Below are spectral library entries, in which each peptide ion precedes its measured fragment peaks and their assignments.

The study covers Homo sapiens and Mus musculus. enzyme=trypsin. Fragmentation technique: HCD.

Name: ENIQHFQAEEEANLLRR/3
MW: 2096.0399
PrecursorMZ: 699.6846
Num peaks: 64
110.071 27 Imm-H
120.081 14 Imm-F
129.102 30
130.086 13
133.043 6
136.076 11
147.113 24
175.119 29 y1
200.139 6 int NI-CO
201.123 13
226.082 18 b2-H2O
228.135 6 int NI
233.130 9
244.092 32 b2
251.070 6
289.163 8
311.172 10
339.167 7 b3-H2O
357.176 9 b3
371.738 13 y6^2+
436.263 6 y7^2+
500.783 6 y8^2+
538.281 16
574.963 11
575.290 20
587.608 13
592.826 12
600.818 12 y10^2+
604.285 6 b5-H2O
618.661 8 y15^3+
622.303 10 b5
654.330 6
656.675 13 y16^3+
657.348 12
660.330 10
664.846 26 y11^2+
672.356 14
672.680 19
688.007 15
689.846 7
690.344 11
690.836 6
693.685 83 prec-H2O^3+
694.343 19
738.382 67 y12^2+
784.398 6
798.901 6
806.911 100 y13^2+
853.435 7
862.431 31 y14-NH3^2+
863.944 7
870.944 62 y14^2+
875.930 8
904.963 8
913.443 10
927.480 23 y15^2+
927.995 7
943.489 12
953.476 6
962.496 7
970.995 9
989.992 9
1050.524 10
1137.558 11
P(correct): 99%